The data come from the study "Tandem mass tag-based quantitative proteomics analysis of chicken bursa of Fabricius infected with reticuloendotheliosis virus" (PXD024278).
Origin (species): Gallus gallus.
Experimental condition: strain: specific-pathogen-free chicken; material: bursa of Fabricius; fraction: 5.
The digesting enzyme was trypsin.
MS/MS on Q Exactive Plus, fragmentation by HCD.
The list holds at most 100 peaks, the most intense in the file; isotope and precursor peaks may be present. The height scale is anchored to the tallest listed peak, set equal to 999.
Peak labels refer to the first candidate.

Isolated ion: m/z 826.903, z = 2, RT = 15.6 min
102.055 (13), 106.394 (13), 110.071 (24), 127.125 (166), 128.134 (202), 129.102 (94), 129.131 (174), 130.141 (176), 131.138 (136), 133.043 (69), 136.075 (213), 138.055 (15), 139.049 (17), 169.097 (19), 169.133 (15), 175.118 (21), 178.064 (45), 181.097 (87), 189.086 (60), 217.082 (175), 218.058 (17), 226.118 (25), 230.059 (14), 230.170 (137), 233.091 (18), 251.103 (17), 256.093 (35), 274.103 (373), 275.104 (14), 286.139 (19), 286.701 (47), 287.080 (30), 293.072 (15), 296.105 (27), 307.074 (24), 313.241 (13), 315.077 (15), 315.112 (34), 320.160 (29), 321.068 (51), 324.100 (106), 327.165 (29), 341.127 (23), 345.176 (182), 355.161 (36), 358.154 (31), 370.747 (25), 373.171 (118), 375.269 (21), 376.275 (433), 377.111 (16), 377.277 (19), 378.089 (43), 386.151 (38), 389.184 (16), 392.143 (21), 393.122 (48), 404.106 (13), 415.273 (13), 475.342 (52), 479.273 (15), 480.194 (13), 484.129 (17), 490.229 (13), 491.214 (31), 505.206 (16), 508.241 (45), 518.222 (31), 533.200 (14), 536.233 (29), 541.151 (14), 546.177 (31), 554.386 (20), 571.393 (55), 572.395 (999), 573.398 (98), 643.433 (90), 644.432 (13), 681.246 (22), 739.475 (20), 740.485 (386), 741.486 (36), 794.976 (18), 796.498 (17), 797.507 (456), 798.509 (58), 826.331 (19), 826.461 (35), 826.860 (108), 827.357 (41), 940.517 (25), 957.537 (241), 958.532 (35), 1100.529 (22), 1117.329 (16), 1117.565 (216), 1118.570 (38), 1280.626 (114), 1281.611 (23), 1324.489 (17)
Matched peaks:
376.275 y1 +K(tmt)
475.342 y2 +V
572.395 y3 +P
643.433 y4 +A
740.485 y5 +P
797.507 y6 +G
957.537 y7 +C(cam)
479.273 y7²⁺
1117.565 y8 +C(cam)
1280.626 y9 +Y
217.082 b2 +SE
274.103 b3 +G
373.171 b4 +V
536.233 b5 +Y
554.386 y3-H2O
940.517 y7-NH3
256.093 b3-H2O
355.161 b4-H2O
518.222 b5-H2O
189.086 a2
345.176 a4
508.241 a5
169.097 PA internal
218.058 C(cam)G internal
226.118 GPA internal
286.139 EGV internal
293.072 C(cam)C(cam)-CO internal
296.105 YC(cam)-CO internal
315.112 C(cam)GP internal
320.160 GVY internal
321.068 C(cam)C(cam) internal
324.100 YC(cam) internal
378.089 C(cam)C(cam)G internal
386.151 C(cam)GPA internal
484.129 YC(cam)C(cam) internal
541.151 YC(cam)C(cam)G internal
102.055 imm(E)
133.043 imm(C(cam))
136.075 imm(Y)
230.170 intact tag
127.125 tag reporter
128.134 tag reporter
129.131 tag reporter
130.141 tag reporter
131.138 tag reporter
275.104 b3 isotope
377.277 y1 isotope
573.398 y3 isotope
644.432 y4 isotope
741.486 y5 isotope
798.509 y6 isotope
958.532 y7 isotope
1118.570 y8 isotope
Rank 1: SEGVYC(cam)C(cam)GPAPVK(tmt) (very high, 99%)
Calculated mass: 1651.7901 Da
Matched intensity: 83%
Order taken from the database: S1-E2